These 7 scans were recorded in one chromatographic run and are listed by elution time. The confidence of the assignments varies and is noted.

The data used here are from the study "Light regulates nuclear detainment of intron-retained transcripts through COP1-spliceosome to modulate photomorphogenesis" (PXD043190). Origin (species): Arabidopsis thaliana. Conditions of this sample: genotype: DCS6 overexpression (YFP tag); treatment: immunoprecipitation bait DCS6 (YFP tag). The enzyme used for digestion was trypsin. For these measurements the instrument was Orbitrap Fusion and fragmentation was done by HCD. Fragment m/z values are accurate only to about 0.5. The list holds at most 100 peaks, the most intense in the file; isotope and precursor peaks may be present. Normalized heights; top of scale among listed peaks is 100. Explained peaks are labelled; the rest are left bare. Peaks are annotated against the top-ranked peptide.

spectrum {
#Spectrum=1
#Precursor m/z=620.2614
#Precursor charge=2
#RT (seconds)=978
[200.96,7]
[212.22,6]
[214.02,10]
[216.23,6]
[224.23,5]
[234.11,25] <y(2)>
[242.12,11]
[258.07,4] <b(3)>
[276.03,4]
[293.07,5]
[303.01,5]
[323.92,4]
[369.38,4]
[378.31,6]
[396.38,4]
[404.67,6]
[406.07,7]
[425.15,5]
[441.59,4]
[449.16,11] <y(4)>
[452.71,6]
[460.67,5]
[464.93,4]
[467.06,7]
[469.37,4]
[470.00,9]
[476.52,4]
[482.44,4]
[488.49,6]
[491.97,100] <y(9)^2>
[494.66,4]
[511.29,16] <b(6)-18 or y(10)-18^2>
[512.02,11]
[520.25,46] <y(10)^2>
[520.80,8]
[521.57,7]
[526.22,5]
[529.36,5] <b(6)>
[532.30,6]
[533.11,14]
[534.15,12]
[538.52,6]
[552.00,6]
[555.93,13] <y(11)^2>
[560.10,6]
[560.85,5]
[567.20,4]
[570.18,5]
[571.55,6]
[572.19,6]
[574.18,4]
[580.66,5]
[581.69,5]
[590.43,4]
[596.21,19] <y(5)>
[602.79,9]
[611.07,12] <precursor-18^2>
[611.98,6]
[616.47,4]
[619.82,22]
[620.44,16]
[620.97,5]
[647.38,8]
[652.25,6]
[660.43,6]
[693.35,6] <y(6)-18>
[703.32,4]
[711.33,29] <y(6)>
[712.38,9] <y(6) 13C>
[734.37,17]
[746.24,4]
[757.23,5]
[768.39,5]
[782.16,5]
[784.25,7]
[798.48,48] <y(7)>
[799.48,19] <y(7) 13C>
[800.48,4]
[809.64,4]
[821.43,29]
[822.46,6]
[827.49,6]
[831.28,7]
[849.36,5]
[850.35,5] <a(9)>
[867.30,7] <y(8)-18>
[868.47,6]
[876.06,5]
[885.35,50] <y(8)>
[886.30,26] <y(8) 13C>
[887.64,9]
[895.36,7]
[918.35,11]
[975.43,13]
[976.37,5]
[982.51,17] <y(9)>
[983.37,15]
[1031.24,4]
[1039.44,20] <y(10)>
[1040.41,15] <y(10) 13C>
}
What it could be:
* EAGPSSDM[Oxidation]SQSK (confidence 99%)
Calculated monoisotopic mass: 1238.5085 Da | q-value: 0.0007 | Specificity: one end was not made by the enzyme | Residues whose order the peaks leave open: S9-Q10, S11-K12

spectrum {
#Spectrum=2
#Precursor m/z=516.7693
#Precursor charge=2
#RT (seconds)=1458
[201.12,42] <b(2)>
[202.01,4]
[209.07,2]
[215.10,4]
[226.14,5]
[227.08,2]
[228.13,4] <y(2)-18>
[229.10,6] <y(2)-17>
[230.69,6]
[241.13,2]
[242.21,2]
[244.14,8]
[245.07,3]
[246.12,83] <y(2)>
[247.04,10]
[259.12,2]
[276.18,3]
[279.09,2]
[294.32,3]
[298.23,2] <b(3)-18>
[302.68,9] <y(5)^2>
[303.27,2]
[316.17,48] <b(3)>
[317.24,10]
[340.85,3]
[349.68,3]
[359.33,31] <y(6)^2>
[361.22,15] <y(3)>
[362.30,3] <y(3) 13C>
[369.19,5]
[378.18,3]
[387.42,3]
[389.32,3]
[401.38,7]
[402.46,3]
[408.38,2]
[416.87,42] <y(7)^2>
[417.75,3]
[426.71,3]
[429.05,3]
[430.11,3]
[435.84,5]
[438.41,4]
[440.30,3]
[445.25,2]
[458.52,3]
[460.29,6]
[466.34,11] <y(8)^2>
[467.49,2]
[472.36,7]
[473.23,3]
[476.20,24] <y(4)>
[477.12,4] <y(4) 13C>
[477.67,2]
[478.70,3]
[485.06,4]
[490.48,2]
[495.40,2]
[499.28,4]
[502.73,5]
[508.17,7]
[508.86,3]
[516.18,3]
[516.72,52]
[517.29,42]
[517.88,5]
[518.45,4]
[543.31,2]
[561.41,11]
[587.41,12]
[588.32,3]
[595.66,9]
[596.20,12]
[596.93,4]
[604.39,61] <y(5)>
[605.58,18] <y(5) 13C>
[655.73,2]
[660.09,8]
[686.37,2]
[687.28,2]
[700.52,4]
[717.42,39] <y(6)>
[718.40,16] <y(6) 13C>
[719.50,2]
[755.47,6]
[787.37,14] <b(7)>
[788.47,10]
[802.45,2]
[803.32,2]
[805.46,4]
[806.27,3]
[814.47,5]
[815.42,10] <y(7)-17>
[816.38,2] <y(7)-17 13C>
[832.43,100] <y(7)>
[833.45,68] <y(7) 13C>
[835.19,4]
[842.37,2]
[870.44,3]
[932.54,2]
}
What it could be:
* TVDIKDDAR (confidence 99%)
Calculated monoisotopic mass: 1031.5247 Da | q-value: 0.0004 | Specificity: one end was not made by the enzyme | Residues whose order the peaks leave open: A8-R9

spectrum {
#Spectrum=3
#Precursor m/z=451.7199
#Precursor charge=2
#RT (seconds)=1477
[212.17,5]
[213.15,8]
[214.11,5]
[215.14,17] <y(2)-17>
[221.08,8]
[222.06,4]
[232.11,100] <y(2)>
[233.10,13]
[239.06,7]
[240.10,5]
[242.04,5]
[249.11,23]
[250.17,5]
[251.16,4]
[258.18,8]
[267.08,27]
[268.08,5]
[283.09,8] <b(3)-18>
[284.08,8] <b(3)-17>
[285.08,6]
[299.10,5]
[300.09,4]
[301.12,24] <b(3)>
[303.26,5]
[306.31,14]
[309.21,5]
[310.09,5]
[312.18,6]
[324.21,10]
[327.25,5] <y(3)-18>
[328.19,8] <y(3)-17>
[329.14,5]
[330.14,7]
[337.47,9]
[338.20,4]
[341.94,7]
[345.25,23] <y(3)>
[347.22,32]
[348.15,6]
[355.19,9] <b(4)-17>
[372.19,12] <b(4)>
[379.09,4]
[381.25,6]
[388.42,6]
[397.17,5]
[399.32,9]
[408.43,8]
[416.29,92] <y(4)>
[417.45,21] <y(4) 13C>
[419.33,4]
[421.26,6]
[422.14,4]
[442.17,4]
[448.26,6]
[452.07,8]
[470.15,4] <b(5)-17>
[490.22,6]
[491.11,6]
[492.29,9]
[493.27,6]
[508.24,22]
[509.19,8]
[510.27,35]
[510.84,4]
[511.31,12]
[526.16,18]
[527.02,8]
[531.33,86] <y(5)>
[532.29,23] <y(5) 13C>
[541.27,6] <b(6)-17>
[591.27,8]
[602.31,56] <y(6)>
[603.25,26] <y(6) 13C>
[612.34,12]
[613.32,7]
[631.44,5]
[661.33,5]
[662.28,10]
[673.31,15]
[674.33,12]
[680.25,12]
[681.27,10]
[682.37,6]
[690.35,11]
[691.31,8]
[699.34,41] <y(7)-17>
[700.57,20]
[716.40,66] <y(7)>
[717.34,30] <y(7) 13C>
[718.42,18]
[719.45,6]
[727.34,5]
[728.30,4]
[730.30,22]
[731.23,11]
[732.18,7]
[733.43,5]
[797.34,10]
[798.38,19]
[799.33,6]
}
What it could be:
* DANADAIGR (confidence 99%)
Calculated monoisotopic mass: 901.4254 Da | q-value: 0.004 | Specificity: one end was not made by the enzyme | Residues whose order the peaks leave open: D1-A2, G8-R9

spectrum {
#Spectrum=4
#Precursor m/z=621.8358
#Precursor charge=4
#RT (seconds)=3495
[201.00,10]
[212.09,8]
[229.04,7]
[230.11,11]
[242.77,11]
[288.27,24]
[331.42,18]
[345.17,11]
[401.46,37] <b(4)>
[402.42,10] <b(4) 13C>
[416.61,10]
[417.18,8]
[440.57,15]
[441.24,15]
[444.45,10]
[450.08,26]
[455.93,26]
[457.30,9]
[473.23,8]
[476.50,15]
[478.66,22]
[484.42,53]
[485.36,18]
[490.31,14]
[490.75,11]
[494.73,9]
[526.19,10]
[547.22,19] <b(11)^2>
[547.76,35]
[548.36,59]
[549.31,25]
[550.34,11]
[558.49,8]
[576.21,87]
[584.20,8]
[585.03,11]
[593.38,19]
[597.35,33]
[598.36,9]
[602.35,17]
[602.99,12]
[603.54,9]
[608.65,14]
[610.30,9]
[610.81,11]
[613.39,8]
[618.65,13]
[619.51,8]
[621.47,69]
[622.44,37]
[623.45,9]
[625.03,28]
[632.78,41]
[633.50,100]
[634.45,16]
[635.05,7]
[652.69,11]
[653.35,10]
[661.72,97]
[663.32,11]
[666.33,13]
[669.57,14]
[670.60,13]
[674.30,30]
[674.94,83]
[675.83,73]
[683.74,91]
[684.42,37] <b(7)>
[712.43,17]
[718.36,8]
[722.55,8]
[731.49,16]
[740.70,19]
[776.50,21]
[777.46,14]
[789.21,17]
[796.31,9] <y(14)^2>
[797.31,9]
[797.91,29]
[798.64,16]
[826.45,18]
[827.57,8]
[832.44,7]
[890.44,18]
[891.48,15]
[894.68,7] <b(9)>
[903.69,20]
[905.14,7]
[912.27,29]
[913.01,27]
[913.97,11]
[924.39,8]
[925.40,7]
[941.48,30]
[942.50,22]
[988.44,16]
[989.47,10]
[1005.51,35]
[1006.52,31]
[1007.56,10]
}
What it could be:
* GEITPVSLPPTLYKPSEKVEGDK (confidence 90%)
Calculated monoisotopic mass: 2483.3159 Da | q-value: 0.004 | Specificity: one end was not made by the enzyme | Residues whose order the peaks leave open: G1-T4, P5-S7, L8-P9, P10-T11, L12-K23

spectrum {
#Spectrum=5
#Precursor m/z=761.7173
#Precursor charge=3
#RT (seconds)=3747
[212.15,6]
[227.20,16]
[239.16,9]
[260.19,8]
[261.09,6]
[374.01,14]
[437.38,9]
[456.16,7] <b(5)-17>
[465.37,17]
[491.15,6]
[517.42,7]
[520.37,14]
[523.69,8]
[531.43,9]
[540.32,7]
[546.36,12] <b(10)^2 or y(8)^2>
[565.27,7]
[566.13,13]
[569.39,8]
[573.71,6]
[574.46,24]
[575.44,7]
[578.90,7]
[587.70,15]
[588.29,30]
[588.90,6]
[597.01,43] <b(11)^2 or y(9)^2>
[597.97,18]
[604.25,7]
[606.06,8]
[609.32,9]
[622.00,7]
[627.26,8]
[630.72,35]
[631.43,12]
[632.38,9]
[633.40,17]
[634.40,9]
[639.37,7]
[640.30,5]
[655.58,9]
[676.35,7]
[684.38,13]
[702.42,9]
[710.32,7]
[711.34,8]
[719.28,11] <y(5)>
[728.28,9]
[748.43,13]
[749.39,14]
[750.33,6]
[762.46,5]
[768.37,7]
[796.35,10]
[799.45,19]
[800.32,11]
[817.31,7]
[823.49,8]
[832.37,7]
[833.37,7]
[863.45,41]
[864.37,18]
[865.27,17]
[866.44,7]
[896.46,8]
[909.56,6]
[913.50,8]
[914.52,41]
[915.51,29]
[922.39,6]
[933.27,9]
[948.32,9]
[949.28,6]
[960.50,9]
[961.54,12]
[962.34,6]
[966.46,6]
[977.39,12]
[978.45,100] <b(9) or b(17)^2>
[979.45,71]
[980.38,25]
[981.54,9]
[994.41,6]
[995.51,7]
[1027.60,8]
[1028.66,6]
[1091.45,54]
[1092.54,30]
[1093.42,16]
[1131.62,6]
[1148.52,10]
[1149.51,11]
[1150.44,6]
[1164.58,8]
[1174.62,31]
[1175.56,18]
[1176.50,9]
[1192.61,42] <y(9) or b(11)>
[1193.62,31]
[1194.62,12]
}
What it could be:
* TLGNSQYTLLTFQPYKVM[Oxidation]Y (confidence 30%)
* VM[Oxidation]SSTESFIHGLDEKTSASLK (confidence 5%)
Different peptides fit this precursor.

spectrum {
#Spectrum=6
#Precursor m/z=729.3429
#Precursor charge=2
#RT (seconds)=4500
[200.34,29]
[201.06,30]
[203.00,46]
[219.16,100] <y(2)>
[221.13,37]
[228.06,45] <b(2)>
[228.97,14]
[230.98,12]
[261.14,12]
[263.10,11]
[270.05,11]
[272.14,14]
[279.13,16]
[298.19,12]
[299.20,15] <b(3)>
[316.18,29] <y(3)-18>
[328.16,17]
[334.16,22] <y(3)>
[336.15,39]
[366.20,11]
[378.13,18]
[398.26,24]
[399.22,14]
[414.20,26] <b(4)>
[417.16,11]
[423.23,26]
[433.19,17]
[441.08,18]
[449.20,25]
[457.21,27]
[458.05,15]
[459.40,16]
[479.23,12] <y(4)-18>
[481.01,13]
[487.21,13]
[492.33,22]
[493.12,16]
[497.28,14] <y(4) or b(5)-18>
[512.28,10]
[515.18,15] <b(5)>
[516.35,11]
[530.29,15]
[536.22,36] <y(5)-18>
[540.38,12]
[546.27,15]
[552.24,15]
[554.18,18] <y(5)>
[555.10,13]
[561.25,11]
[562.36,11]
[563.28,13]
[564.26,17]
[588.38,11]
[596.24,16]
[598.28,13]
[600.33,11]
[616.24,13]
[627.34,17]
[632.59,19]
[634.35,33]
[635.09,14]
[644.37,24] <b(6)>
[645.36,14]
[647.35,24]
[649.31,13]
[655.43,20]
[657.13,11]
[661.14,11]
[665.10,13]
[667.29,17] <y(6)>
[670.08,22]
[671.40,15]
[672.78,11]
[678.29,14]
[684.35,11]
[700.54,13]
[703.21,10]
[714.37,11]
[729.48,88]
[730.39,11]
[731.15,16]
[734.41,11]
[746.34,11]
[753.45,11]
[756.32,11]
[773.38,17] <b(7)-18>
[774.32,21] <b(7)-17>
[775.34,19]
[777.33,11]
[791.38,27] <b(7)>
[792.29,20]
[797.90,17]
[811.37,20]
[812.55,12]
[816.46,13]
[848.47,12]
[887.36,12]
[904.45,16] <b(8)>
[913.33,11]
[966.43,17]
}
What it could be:
* NIADTEFLGYDSL (confidence 99%)
Calculated monoisotopic mass: 1456.6722 Da | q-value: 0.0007 | Specificity: one end was not made by the enzyme | Residues whose order the peaks leave open: N1-I2, G9-Y10, S12-L13

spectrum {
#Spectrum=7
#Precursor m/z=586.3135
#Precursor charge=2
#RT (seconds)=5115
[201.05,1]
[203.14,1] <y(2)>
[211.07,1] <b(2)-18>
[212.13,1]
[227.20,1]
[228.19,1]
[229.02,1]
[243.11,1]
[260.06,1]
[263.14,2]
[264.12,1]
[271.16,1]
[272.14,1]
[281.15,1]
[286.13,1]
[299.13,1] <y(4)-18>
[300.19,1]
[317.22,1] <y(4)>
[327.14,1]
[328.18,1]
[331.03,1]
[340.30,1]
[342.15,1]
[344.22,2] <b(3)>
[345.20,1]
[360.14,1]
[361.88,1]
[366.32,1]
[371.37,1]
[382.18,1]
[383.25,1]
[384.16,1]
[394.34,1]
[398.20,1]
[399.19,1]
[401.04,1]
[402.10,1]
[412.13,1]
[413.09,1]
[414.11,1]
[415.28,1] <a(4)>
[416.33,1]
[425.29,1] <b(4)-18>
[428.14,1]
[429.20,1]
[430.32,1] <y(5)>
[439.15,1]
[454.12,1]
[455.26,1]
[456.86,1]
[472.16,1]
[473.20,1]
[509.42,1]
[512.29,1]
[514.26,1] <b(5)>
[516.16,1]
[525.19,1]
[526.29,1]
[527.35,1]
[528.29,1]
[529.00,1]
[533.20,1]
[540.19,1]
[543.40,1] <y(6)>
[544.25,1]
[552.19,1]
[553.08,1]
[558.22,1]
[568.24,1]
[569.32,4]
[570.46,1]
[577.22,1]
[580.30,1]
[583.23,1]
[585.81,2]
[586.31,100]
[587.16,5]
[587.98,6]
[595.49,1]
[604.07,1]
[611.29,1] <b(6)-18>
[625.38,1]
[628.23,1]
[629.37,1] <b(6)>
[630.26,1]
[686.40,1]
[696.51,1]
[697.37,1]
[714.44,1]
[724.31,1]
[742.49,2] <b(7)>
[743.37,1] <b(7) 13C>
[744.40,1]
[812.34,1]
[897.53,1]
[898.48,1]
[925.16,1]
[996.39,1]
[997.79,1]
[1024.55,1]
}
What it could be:
* LDDVADLLGGAL (confidence 99%)
Calculated monoisotopic mass: 1170.6132 Da | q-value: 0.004 | Specificity: one end was not made by the enzyme | Residues whose order the peaks leave open: L1-D3, V4-A5, A11-L12